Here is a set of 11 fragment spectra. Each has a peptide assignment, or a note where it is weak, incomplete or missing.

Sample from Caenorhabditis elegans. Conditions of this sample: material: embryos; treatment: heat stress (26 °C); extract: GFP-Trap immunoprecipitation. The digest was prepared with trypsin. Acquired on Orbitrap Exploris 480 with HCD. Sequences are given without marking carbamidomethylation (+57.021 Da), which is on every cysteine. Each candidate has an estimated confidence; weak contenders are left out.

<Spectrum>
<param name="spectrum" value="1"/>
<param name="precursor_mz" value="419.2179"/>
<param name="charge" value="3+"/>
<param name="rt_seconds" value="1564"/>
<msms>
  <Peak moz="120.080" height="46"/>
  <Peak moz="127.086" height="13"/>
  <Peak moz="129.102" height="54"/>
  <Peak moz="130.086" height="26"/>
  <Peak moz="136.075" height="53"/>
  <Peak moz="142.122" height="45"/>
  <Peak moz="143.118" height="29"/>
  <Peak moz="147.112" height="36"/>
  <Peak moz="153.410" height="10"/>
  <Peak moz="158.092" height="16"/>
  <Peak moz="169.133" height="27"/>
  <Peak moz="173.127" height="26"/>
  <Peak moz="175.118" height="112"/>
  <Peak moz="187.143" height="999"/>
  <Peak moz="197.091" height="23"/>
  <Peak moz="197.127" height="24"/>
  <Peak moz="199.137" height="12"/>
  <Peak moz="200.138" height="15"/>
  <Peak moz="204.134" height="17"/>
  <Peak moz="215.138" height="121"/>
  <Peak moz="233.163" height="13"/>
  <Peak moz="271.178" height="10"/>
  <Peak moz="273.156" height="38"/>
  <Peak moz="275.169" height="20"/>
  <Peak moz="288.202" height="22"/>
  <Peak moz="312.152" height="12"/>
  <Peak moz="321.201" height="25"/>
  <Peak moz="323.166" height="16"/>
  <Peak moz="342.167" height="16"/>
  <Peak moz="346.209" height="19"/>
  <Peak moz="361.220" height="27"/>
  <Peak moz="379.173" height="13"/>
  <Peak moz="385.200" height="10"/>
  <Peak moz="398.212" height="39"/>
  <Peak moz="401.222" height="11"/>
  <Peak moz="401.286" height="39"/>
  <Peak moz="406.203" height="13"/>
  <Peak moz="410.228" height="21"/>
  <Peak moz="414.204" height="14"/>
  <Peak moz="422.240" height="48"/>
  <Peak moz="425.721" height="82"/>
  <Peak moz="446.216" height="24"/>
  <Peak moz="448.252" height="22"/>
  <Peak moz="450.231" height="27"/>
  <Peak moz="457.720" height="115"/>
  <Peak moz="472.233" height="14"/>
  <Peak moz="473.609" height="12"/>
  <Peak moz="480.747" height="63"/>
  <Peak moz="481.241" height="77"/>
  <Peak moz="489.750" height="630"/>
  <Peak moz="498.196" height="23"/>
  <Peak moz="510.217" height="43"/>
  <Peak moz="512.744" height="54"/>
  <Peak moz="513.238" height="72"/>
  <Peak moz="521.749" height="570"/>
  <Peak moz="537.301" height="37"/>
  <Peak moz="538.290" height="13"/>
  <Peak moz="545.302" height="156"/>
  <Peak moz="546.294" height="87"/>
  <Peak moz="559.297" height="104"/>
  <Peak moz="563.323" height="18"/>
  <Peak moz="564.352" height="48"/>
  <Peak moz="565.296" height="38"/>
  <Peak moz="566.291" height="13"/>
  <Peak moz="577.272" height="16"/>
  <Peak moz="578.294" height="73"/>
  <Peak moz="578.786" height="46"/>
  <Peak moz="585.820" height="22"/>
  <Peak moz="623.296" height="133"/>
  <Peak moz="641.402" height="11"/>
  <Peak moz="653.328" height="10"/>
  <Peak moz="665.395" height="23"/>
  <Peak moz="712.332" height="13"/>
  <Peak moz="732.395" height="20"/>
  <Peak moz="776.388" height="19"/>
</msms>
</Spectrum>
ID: unidentified

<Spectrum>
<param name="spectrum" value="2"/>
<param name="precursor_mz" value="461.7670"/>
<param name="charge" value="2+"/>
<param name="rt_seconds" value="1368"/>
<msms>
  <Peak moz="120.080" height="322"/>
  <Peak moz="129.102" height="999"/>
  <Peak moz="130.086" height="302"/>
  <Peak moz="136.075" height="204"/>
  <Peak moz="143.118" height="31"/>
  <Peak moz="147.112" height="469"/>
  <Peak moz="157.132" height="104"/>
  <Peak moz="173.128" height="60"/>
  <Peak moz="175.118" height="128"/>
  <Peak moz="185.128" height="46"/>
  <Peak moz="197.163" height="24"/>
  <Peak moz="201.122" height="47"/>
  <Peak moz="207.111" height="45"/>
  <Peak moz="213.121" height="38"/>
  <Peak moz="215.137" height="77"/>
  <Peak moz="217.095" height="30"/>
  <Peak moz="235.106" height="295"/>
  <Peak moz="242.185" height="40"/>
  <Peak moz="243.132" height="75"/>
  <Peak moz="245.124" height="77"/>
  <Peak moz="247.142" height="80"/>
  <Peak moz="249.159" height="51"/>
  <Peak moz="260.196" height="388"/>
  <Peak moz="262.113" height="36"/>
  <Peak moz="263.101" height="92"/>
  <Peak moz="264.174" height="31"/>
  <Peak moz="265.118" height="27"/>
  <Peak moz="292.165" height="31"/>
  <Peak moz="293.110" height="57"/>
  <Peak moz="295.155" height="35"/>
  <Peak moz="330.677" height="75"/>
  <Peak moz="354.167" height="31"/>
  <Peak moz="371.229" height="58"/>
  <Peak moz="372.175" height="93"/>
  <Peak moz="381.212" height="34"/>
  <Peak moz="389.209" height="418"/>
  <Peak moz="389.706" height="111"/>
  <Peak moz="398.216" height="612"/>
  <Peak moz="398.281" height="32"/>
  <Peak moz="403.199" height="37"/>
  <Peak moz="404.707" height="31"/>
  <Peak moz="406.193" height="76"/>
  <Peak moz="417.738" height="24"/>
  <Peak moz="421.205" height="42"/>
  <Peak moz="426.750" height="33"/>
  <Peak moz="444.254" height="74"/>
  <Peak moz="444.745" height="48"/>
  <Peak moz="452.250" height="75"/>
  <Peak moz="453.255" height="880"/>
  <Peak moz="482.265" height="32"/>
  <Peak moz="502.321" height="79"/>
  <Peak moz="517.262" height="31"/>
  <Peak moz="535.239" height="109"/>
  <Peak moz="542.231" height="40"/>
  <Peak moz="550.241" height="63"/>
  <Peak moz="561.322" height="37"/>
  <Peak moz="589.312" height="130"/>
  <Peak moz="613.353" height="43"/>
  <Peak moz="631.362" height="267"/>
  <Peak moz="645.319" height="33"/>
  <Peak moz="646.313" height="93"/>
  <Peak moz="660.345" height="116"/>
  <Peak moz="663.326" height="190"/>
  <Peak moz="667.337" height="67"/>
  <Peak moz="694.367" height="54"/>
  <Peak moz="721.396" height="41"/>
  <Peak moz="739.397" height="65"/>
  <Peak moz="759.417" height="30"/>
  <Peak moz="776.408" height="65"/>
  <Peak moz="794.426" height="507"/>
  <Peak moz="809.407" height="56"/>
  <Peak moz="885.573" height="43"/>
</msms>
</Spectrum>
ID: KYEIEIK (confidence 85%)
Peak labels: {"147.112": "y1 +K", "260.196": "y2 +I", "502.321": "y4 +IE", "631.362": "y5 +E", "794.426": "y6 +Y", "292.165": "b2 +KY", "421.205": "b3 +E", "663.326": "b5 +IE", "776.408": "b6 +I", "129.102": "y1-H2O", "130.086": "y1-NH3", "242.185": "y2-H2O", "371.229": "y3-H2O", "613.353": "y5-H2O", "403.199": "b3-H2O", "517.262": "b4-NH3", "645.319": "b5-H2O", "453.255": "precursor-NH3 2+", "215.137": "int. EI-CO", "243.132": "int. EI", "265.118": "int. YE-CO", "293.110": "int. YE", "354.167": "int. EIE-H2O", "372.175": "int. EIE", "406.193": "int. YEI", "535.239": "int. YEIE", "136.075": "Y immonium"}

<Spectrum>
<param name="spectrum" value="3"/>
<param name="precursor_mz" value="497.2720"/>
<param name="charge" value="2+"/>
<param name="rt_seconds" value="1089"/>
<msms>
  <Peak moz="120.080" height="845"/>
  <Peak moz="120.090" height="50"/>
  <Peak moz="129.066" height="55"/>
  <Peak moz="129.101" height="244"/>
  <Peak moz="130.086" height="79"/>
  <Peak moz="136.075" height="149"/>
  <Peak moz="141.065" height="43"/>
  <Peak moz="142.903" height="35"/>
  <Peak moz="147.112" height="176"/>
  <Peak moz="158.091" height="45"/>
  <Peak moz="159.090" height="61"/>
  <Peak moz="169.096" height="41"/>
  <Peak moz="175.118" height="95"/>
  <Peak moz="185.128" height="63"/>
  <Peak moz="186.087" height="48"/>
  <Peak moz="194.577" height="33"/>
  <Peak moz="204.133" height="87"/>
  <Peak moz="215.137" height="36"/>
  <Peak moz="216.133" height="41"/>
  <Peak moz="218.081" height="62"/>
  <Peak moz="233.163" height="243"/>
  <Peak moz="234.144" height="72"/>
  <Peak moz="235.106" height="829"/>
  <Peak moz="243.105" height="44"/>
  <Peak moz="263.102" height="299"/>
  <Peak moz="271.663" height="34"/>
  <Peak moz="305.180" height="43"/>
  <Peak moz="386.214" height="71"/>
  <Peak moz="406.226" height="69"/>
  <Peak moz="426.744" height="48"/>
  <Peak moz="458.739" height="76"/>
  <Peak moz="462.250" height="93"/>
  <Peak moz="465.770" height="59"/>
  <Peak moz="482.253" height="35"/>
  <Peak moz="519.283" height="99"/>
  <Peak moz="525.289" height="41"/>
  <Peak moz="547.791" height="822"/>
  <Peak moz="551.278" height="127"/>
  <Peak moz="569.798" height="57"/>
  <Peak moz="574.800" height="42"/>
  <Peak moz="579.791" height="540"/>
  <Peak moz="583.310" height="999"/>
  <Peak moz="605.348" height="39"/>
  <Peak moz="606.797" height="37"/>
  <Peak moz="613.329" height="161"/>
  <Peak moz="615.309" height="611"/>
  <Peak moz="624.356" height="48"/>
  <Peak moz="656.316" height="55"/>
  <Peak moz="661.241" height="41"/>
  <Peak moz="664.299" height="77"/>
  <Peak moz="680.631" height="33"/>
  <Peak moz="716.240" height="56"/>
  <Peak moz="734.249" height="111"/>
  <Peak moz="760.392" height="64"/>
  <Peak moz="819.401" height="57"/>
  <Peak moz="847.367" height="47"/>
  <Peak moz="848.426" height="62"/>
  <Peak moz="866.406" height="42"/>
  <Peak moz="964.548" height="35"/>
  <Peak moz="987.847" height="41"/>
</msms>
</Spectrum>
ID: unassigned

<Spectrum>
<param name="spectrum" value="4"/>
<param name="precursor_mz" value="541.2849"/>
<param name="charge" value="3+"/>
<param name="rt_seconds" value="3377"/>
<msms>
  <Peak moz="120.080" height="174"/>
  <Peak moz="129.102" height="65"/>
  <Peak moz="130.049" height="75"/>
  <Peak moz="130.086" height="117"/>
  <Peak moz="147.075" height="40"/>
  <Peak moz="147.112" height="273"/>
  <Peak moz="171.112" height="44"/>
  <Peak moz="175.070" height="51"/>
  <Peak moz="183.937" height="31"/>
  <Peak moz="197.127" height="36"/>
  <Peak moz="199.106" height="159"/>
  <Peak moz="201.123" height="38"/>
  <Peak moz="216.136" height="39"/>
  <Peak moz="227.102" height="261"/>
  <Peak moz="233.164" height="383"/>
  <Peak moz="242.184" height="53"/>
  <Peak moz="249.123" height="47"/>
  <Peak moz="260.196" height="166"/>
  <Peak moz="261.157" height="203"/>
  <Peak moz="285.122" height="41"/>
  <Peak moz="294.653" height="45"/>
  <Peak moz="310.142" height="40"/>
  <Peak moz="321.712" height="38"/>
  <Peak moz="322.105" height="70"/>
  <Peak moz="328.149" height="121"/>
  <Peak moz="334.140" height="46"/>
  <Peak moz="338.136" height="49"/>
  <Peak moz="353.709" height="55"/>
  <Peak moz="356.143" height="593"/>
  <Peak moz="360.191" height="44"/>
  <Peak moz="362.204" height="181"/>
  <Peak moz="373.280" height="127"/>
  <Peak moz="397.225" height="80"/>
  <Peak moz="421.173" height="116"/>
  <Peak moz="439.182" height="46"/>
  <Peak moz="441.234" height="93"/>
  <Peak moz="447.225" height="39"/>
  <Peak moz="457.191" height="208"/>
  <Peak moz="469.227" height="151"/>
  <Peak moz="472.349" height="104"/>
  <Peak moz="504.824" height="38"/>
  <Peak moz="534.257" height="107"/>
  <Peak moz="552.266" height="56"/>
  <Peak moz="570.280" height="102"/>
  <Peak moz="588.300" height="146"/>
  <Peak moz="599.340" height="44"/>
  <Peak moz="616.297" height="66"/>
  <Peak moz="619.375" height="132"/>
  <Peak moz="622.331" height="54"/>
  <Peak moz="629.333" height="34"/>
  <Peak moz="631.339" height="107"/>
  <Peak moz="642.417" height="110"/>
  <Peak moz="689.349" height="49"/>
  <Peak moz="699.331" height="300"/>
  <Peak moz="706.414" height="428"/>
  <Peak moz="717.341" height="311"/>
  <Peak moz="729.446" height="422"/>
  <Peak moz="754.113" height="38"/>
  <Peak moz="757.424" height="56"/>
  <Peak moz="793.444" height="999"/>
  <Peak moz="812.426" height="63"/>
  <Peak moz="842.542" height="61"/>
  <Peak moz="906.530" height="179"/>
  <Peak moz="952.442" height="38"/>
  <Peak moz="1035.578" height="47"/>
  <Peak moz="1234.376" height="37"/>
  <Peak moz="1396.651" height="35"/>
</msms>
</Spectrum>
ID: no peptide assigned

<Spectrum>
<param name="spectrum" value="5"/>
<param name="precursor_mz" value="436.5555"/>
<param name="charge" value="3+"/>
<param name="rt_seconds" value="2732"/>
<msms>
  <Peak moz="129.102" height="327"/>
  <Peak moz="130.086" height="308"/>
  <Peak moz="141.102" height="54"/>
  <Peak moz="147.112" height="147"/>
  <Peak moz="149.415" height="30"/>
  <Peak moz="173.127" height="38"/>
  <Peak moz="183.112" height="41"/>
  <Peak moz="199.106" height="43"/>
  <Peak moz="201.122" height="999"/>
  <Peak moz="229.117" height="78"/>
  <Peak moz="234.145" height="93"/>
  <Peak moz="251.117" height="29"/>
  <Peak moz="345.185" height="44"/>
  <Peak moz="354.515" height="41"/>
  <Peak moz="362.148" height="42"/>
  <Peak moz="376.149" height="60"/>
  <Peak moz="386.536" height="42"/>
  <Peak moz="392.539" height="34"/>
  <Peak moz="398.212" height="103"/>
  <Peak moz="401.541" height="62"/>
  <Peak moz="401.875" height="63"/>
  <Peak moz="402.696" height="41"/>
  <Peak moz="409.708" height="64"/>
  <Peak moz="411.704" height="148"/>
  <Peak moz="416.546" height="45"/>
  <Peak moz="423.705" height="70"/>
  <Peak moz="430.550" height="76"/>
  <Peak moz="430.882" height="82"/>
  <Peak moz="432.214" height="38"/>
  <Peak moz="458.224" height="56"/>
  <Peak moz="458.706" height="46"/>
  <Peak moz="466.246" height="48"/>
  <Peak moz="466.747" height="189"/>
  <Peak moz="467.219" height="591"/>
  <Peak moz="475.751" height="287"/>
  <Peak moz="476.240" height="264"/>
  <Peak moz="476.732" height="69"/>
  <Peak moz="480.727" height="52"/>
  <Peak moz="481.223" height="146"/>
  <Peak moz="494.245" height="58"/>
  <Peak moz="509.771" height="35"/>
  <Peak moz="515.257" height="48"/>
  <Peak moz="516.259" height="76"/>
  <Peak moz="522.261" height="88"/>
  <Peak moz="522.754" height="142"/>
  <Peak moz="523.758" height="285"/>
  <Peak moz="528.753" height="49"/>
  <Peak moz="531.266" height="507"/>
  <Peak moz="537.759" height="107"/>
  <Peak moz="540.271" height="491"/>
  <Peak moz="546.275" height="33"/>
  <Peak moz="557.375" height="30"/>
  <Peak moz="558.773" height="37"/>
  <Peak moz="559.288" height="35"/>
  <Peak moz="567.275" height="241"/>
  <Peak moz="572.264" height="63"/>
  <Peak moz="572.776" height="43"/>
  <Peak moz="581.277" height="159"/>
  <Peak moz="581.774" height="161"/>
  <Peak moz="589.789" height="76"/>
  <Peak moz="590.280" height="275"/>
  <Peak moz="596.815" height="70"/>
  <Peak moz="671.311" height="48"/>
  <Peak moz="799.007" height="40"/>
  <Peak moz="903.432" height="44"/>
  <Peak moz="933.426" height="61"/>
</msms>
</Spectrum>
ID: no peptide assigned

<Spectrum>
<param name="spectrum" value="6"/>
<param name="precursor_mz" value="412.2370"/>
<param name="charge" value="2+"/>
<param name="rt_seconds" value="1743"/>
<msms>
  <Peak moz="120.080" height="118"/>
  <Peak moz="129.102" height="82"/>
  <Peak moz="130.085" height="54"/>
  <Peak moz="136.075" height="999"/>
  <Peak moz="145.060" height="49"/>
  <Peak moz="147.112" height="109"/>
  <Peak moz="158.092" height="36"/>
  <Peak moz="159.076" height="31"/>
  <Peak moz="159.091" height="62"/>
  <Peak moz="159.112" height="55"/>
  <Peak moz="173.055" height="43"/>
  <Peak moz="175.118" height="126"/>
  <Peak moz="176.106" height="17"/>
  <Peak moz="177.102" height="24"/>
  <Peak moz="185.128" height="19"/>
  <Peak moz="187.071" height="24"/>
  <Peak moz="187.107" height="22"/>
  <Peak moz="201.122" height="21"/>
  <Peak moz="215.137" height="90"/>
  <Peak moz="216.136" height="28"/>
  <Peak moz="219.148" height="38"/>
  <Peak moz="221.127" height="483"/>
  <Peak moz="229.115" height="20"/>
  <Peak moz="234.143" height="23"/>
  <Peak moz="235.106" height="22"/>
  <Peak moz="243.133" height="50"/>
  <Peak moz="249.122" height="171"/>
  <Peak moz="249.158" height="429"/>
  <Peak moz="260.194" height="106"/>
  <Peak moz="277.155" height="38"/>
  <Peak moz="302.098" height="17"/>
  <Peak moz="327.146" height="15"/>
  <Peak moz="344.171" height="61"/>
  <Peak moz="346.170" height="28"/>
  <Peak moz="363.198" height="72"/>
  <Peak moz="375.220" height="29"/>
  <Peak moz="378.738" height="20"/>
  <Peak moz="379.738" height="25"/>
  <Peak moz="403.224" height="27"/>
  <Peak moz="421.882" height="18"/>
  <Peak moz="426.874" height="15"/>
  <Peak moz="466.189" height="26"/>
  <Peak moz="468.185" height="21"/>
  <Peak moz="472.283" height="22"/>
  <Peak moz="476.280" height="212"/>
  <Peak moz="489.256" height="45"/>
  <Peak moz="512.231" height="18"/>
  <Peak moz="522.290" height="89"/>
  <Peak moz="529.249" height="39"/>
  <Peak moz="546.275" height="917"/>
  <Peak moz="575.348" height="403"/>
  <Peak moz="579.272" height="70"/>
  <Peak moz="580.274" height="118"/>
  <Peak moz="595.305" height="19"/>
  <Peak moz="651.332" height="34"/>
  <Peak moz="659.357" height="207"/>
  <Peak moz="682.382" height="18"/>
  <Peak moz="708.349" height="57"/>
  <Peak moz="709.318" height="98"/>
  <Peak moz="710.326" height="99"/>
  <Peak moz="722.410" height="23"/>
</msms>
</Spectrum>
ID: TFVLSTR (confidence 80%)
Peak labels: {"175.118": "y1 +R", "363.198": "y3 +ST", "476.280": "y4 +L", "575.348": "y5 +V", "722.410": "y6 +F", "249.122": "b2 +TF", "158.092": "y1-NH3", "346.170": "y3-NH3", "221.127": "a2", "120.080": "F immonium"}

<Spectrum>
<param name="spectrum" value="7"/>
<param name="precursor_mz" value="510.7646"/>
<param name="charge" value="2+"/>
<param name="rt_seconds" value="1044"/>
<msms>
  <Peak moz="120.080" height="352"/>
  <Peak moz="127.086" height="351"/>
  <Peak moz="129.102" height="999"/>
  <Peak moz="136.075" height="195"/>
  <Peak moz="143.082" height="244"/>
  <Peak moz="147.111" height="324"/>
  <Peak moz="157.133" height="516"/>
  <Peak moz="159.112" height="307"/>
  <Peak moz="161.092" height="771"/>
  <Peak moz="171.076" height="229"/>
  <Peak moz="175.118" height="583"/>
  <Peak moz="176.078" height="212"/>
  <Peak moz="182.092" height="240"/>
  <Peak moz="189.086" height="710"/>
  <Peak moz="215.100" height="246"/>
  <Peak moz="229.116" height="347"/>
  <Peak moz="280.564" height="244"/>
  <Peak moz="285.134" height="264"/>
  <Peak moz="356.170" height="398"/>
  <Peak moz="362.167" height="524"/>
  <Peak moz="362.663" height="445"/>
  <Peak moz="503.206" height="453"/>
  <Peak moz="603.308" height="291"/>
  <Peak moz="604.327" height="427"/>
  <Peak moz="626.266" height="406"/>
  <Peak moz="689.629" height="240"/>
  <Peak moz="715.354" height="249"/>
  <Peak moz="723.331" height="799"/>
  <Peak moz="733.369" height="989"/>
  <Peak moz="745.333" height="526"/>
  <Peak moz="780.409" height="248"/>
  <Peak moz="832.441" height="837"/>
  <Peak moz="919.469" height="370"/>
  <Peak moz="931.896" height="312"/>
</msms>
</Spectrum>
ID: TSVEDLQTK (confidence 95%)
Peak labels: {"147.111": "y1 +K", "604.327": "y5", "733.369": "y6 +E", "832.441": "y7 +V", "919.469": "y8 +S", "189.086": "b2 +TS", "129.102": "y1-H2O", "715.354": "y6-H2O", "171.076": "b2-H2O", "161.092": "a2"}

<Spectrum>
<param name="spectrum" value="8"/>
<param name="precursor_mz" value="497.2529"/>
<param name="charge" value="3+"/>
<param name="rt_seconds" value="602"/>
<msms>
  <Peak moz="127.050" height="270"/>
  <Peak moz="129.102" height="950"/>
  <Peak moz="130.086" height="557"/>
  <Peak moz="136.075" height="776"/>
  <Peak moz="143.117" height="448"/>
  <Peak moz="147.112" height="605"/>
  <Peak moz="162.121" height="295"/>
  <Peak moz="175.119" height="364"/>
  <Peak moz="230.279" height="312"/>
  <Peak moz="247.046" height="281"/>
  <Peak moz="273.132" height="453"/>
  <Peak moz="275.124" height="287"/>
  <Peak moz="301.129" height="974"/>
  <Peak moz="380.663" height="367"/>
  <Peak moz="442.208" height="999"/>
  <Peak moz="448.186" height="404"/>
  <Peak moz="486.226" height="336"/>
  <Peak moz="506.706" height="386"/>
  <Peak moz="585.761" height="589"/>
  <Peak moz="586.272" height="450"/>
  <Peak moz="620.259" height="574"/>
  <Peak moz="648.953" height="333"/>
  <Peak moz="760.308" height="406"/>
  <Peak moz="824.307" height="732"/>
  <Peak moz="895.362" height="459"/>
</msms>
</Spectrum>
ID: unassigned

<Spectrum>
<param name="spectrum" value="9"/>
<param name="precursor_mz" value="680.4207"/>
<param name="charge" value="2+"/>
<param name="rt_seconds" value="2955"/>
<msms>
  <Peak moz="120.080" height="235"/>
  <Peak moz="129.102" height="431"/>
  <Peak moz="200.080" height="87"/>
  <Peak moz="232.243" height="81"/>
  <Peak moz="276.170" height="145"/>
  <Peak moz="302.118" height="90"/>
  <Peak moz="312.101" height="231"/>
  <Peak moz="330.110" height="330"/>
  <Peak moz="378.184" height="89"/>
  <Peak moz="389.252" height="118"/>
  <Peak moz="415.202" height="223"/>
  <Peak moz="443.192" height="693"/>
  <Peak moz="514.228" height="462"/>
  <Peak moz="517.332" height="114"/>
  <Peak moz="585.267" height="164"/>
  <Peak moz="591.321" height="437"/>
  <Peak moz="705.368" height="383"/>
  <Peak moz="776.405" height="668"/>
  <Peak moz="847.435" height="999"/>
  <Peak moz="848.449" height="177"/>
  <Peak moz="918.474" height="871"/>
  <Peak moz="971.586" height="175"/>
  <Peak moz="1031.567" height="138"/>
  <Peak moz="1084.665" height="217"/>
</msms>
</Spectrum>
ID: FKINQLVLSGLK (confidence 85%)
Peak labels: {"517.332": "y5", "971.586": "y9", "1084.665": "y10 +I", "276.170": "b2 +FK", "389.252": "b3 +I", "129.102": "y1-H2O", "120.080": "F immonium"}

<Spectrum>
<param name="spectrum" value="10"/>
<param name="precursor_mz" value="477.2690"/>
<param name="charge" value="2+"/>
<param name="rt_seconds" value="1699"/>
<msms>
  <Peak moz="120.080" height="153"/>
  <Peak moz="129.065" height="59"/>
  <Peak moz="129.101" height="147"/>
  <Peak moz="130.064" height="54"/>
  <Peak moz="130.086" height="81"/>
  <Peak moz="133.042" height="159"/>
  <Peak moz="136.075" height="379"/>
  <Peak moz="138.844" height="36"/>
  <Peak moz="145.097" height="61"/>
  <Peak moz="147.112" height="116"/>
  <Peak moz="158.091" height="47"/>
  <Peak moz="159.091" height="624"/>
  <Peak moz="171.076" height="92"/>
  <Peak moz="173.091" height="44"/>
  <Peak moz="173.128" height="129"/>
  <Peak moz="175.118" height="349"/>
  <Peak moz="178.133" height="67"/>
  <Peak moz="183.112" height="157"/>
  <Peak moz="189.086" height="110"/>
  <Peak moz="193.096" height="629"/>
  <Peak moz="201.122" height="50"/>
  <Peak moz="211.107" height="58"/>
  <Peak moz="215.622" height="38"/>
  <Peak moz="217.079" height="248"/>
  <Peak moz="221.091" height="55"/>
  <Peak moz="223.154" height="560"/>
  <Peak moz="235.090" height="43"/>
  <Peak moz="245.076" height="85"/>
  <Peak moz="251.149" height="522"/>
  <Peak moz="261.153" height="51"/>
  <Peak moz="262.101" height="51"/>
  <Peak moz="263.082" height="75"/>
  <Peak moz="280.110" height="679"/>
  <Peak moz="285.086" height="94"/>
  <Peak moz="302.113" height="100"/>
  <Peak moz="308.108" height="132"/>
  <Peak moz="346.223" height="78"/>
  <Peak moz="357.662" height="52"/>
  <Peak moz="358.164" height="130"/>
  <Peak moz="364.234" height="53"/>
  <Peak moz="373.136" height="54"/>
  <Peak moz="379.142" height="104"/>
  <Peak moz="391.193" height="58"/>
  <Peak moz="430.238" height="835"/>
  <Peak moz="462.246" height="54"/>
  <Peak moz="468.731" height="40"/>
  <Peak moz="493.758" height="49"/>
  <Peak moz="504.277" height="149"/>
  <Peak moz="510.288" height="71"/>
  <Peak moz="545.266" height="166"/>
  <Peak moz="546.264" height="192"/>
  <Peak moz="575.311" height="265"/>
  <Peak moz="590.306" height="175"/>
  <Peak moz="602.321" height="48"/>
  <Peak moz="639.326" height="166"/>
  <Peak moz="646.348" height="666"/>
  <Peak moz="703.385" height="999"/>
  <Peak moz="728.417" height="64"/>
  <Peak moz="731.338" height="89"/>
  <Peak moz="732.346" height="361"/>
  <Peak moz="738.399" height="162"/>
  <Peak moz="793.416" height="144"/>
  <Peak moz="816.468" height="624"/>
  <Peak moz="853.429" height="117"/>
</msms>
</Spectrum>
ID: HLLQWTR (confidence 80%)
Peak labels: {"175.118": "y1 +R", "462.246": "y3 +WT", "590.306": "y4 +Q", "703.385": "y5 +L", "816.468": "y6 +L", "251.149": "b2 +HL", "364.234": "b3 +L", "158.091": "y1-NH3", "346.223": "b3-H2O", "223.154": "a2", "159.091": "W immonium"}

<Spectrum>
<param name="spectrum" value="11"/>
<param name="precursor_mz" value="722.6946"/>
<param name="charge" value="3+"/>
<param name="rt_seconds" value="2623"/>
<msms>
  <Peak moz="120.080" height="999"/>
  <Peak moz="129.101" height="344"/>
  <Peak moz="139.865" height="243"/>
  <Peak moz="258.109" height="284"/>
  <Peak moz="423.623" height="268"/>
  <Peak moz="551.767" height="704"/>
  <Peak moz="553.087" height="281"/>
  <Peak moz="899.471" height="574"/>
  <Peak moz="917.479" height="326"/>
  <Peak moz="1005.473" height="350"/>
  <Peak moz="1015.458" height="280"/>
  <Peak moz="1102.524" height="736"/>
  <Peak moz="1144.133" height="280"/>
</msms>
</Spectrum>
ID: KLENMTLSFPTEQEELEK (confidence 60%)
Peak labels: {"1005.473": "y8", "1102.524": "y9 +P", "551.767": "y9 2+", "917.479": "b8", "129.101": "y1-H2O", "899.471": "b8-H2O", "258.109": "int. EQ", "120.080": "F immonium"}